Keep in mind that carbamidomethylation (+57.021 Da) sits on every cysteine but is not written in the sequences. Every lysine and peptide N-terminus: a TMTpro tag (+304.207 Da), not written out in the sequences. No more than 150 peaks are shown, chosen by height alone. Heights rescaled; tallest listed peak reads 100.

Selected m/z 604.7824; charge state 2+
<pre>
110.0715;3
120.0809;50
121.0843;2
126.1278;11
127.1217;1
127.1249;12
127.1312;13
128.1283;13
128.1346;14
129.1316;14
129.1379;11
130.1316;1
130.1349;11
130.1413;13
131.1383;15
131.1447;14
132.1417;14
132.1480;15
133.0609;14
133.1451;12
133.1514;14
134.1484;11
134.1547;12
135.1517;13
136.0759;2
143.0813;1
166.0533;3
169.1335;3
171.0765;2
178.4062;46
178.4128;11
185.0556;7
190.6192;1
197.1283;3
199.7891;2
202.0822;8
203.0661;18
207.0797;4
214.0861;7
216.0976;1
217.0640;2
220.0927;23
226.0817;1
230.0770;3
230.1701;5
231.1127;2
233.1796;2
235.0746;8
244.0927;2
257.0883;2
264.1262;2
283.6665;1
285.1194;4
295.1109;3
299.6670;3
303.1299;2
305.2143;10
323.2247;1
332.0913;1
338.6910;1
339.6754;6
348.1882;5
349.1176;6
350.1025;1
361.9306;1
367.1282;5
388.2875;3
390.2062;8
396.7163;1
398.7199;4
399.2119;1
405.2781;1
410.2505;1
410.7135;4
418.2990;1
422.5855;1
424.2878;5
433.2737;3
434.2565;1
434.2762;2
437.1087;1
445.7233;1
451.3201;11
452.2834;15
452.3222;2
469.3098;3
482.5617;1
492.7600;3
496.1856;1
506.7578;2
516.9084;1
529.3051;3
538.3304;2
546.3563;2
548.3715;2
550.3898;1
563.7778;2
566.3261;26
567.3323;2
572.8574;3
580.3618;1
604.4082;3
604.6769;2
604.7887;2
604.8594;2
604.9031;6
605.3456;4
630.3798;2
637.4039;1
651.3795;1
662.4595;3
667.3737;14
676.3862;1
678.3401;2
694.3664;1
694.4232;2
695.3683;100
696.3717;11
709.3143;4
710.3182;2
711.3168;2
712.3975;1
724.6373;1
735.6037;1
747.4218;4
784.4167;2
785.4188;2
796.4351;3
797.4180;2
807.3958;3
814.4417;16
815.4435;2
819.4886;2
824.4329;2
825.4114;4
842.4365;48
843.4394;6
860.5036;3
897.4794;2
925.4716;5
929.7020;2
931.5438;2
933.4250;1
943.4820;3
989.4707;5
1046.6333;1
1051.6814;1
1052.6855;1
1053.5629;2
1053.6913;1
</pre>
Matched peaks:
220.09,y2 +SN
367.13,y3 +M(+15.99)
452.28,b1 +F
566.33,b2 +N
695.37,b3 +E
842.44,b4 +F
989.47,b5 +M(+15.99)
202.08,y2-18
203.07,y2-17
303.13,y3-64
349.12,y3-18
350.10,y3-17
496.19,y4-18
678.34,b3-17
824.43,b4-18
825.41,b4-17
925.47,b5-64
424.29,a1
538.33,a2
667.37,a3
814.44,a4
207.08,internal M(+15.99)S-28
216.10,internal NE-28
217.06,internal M(+15.99)S-18
226.08,internal NE-18
235.07,internal M(+15.99)S
244.09,internal NE
295.11,internal FM(+15.99)
120.08,imm F
305.21,cleaved tag
126.13,reporter
127.12,reporter
127.12,reporter
127.13,reporter
128.13,reporter
128.13,reporter
129.13,reporter
129.14,reporter
130.13,reporter
130.13,reporter
130.14,reporter
131.14,reporter
131.14,reporter
132.14,reporter
132.15,reporter
133.15,reporter
133.15,reporter
134.15,reporter
134.15,reporter
135.15,reporter
121.08,imm F isotope
567.33,b2 isotope
696.37,b3 isotope
815.44,a4 isotope
843.44,b4 isotope
Top hit: FNEFM(+15.99)SN
Assignment confidence: 95%
Formula: C47[13C]7H78N10[15N]2O17S; Monoisotopic mass: 1207.5504 Da; Matched intensity: 69%; Backbone bonds with an ion: 5 of 6; From protein: Phosphatidylinositol 5-phosphate 4-kinase type-2 beta (PIP4K2B, P78356)

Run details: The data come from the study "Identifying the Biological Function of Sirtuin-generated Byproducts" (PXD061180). The sample analysed here came from Homo sapiens. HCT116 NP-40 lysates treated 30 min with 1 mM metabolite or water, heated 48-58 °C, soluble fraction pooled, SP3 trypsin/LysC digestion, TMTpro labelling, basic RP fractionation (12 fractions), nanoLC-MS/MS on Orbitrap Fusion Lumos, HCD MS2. The sample: strain: HCT116; material: cell lysate; extract: soluble fraction after 48-58 °C heat gradient; multiplexed treatments: water control, O-acetyl-ADP-ribose, ADP-ribose, nicotinamide, NAD, AMP (1 mM each). Enzymatic digestion was performed using trypsin. The mass spectrometer used was Orbitrap Fusion Lumos, with HCD as the fragmentation method.